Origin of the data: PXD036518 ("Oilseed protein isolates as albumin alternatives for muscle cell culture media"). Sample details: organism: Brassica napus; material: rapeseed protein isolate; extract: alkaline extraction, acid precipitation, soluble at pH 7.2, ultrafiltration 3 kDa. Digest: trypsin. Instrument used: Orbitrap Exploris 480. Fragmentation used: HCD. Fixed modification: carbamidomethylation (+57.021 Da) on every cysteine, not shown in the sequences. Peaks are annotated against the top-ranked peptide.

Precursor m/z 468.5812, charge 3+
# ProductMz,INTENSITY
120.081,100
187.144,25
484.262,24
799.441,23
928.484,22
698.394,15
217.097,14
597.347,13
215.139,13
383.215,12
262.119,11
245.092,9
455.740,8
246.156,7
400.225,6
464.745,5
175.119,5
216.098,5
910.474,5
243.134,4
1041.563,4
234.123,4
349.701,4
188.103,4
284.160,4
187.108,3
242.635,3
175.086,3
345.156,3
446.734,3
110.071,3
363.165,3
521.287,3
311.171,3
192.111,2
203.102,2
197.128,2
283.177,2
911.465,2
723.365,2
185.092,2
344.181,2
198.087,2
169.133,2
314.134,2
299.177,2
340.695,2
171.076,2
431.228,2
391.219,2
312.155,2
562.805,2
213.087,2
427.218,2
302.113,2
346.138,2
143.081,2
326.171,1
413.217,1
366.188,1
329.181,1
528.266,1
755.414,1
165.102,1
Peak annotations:
120.081  immonium F
187.144  internal TL-CO
484.262  y4
799.441  y7
928.484  y8
698.394  y6
597.347  y5
215.139  internal TL
383.215  y3
262.119  b2
245.092  b2-NH3
455.740  y8-H2O^2
246.156  y2
400.225  y7^2
464.745  y8^2
175.119  y1
216.098  internal NT
910.474  y8-H2O
243.134  internal LE
1041.563  y9
234.123  a2
349.701  y6^2
188.103  internal NT-CO
242.635  y4^2
345.156  b3-H2O
110.071  immonium H
363.165  b3
521.287  y9^2
311.171  internal NTL-H2O
192.111  y3^2
203.102  internal TT
197.128  internal TL-H2O
911.465  y8-NH3
185.092  internal TT-H2O
344.181  internal TLE
198.087  internal NT-H2O
299.177  y5^2
340.695  y6-H2O^2
391.219  y7-H2O^2
562.805  y10-H2O^2
346.138  b3-NH3
326.171  internal TLE-H2O
366.188  y3-NH3
329.181  internal NTL
Call: FNTLETTLTHAR
Reliability: secure, 99%
Alternative assignments: n/a
Precursor error: +0.9 ppm
Backbone bonds with an ion: 10 of 11
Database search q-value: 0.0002
Measured neutral mass: 1402.722 Da
Residues whose order the peaks leave open: F1-N2